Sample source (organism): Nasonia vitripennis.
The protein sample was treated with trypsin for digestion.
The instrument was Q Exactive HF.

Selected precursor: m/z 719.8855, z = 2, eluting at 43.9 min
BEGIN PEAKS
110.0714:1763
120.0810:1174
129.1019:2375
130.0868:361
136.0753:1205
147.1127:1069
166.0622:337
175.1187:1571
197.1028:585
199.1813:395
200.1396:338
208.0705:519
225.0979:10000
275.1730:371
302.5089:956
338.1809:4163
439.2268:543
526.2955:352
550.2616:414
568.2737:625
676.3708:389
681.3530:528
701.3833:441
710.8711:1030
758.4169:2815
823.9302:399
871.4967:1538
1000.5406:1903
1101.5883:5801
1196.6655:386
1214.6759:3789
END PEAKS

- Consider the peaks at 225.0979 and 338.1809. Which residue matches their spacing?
  The gap is 113.0830, which matches leucine or isoleucine (L/I), residue mass 113.0841.

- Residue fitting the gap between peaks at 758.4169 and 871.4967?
  Here the gap is 113.0798, a match for leucine or isoleucine (L/I) with its residue mass of 113.0841.

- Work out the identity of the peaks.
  [(225.10, "b2"), (1101.59, "y10"), (338.18, "b3"), (1214.68, "y11"), (758.42, "y7"), (1000.54, "y9"), (110.07, "imm. H"), (175.12, "y1"), (871.50, "y8"), (710.87, "precursor-H2O(2+)"), (568.27, "b5"), (197.10, "a2"), (439.23, "b4"), (681.35, "b6"), (701.38, "y6"), (550.26, "b5-H2O"), (676.37, "y12(2+)"), (1196.67, "y11-H2O")]

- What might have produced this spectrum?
  1. SHLTEIGNGEILR - very high

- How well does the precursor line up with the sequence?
  We calculate m/z 719.8861, so the error is -0.8 ppm.